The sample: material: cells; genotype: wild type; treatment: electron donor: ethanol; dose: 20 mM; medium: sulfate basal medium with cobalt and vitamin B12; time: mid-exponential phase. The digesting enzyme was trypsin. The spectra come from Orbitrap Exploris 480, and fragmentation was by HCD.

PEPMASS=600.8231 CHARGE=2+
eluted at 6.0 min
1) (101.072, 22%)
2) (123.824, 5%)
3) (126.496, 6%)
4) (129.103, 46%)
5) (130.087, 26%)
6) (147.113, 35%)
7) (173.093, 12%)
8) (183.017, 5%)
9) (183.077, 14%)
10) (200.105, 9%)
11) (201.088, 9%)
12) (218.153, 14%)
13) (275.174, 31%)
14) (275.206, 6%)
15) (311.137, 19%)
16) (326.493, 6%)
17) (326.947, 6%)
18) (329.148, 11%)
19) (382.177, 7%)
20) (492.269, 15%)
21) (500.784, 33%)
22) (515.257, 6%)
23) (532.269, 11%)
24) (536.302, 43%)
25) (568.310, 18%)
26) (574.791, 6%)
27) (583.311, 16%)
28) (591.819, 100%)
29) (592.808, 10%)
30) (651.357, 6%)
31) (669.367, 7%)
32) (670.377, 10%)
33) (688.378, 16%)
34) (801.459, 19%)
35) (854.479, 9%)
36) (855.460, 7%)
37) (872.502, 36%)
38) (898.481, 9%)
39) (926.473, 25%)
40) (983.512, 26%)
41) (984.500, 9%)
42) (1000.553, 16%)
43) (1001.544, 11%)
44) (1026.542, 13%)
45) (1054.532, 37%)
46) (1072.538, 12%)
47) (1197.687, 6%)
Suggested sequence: EAQALRQEGAK
P(correct): 0.99
Mods: none
Precursor error: +4.8 ppm
Intensity explained: 82%
Bonds covered: 9 of 10
Protein match: Sodium:proton exchanger (C3Y92_12835, A0A4P6HLI0)
Neutral mass: 1199.632 Da
Ion assignments: y1 147.113 | y2 218.153 | y3 275.174 | y5 532.269 | y6 688.378 | y7 801.459 | y8 872.502 | y9 1000.553 | y9²⁺ 500.784 | y10²⁺ 536.302 | b2 201.088 | b3 329.148 | b6 669.367 | b8 926.473 | b10 1054.532 | y1-H2O 129.103 | y1-NH3 130.087 | y5-NH3 515.257 | y6-H2O 670.377 | y8-H2O 854.479 | y8-NH3 855.460 | y9-NH3²⁺ 492.269 | b2-H2O 183.077 | b3-H2O 311.137 | b4-H2O 382.177 | b6-H2O 651.357 | a2 173.093 | a8 898.481 | a10 1026.542 | p-H2O²⁺ 591.819 | internal-AQ 200.105 | Imm-Q 101.072